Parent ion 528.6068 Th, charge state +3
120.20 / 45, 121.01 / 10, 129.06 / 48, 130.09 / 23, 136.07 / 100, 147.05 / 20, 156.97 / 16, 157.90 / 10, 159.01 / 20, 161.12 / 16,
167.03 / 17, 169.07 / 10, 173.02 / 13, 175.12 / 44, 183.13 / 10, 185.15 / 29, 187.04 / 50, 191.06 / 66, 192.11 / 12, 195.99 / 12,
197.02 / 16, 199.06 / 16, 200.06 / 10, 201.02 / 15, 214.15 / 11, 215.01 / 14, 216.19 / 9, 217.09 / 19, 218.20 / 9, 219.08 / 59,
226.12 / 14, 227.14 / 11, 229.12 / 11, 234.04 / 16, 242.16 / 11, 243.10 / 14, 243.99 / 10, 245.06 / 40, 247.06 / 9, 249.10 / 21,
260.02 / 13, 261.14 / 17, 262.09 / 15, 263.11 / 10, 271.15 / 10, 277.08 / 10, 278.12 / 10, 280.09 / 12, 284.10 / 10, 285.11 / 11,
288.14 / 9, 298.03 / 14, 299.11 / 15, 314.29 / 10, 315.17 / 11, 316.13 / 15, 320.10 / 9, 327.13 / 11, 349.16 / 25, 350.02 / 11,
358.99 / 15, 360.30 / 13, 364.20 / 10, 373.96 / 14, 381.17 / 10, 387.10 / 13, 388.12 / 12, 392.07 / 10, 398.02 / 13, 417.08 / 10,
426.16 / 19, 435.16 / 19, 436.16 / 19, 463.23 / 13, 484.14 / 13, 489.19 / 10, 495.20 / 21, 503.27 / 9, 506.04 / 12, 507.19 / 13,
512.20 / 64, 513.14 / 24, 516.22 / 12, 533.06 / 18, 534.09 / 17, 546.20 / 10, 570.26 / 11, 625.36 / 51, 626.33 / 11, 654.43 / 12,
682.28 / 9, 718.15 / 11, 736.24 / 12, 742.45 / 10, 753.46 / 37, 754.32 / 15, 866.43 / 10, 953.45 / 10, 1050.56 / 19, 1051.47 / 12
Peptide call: AFTDVPSIQIYSSR - 0.99
Formula: C71H110N18O23
Theoretical neutral mass: 1582.7991 Da
Share of listed intensity explained: 36%
Bonds covered: 11 of 13
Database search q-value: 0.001
Measured neutral mass: 1582.799 Da
Order not fixed by the main ion series: A1-F2
Fragment ions:
- imm(F), 120.20
- imm(Y), 136.07
- y1+, 175.12
- a2+, 191.06
- b2+, 219.08
- b3+, 320.10
- y3+, 349.16
- b4+, 435.16
- y4-NH3+, 495.20
- y4+, 512.20
- y4+ isotope, 513.14
- b5-H2O+, 516.22
- y5+, 625.36
- y5+ isotope, 626.33
- y6+, 753.46
- y6+ isotope, 754.32
- y7+, 866.43
- y8+, 953.45
- y9+, 1050.56
- y9+ isotope, 1051.47

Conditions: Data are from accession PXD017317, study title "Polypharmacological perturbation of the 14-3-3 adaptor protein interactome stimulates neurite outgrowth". Biological source: Rattus norvegicus. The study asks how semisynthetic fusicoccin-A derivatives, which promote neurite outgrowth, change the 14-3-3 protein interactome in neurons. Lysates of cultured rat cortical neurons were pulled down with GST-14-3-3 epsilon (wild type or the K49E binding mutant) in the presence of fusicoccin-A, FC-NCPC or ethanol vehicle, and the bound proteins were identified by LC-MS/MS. The sample: material: cortical neuron lysate; time: 7 days in vitro; extract: GST-14-3-3 epsilon pull-down. Cleavage enzyme: trypsin. Measurements were performed with Orbitrap Fusion as the instrument. Fragment tolerance: 0.5 m/z.